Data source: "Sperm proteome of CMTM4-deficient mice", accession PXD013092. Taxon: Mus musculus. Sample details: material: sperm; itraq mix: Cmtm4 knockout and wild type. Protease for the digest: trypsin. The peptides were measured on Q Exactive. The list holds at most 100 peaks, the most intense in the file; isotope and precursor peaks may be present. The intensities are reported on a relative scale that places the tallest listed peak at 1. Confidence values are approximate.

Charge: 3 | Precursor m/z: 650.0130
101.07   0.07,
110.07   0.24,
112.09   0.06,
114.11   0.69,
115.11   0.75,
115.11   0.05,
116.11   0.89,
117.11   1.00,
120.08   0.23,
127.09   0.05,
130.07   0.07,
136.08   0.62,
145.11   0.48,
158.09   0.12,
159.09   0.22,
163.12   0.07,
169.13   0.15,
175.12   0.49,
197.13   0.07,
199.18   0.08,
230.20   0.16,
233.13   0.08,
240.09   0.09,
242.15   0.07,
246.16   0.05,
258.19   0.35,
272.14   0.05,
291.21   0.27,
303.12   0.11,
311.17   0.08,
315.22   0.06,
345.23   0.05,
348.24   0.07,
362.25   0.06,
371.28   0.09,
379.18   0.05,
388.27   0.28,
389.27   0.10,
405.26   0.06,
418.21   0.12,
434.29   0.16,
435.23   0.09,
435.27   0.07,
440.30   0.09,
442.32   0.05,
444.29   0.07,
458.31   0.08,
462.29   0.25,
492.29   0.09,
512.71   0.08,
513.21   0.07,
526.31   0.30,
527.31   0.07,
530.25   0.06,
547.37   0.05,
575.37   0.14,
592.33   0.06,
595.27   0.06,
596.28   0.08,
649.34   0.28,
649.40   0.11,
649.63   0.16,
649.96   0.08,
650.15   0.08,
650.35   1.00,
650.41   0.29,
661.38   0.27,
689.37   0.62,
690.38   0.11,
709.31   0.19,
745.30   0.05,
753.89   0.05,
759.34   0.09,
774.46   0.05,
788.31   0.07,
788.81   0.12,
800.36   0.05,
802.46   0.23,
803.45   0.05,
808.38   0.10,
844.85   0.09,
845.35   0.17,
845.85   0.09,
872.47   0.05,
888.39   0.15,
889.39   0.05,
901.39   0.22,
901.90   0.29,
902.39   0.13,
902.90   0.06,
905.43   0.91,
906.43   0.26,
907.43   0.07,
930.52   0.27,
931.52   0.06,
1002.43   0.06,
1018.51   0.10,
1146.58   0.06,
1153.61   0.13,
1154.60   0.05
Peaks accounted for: 101.07 [immonium Q]; 112.09 [immonium R-NH3]; 114.11 [tag reporter]; 115.11 [tag reporter]; 115.11 [tag reporter]; 116.11 [tag reporter]; 117.11 [tag reporter]; 136.08 [immonium Y]; 145.11 [cleaved tag]; 158.09 [y1-NH3]; 169.13 [int. PV-CO]; 175.12 [y1]; 197.13 [int. PV]; 230.20 [a1]; 242.15 [int. LQ]; 258.19 [b1]; 311.17 [int. PVN]; 315.22 [b2]; 418.21 [y3-NH3]; 435.23 [y3]; 526.31 [b4]; 527.31 [b4 isotope]; 595.27 [y4]; 661.38 [a5]; 689.37 [b5]; 690.38 [b5 isotope]; 709.31 [y5]; 774.46 [a6]; 802.46 [b6]; 808.38 [y6]; 905.43 [y7]; 906.43 [y7 isotope]; 930.52 [b7]; 931.52 [b7 isotope]; 1018.51 [y8]; 1146.58 [y9]
Peptide candidates:
  (itraq4)-LGPNYLQIPVNC(cam)PYR - high
Chemical formula: C86[13C]3H138N23[15N]O23S
Precursor mass error: +0.7 ppm
Cleavages seen: 12 of 14
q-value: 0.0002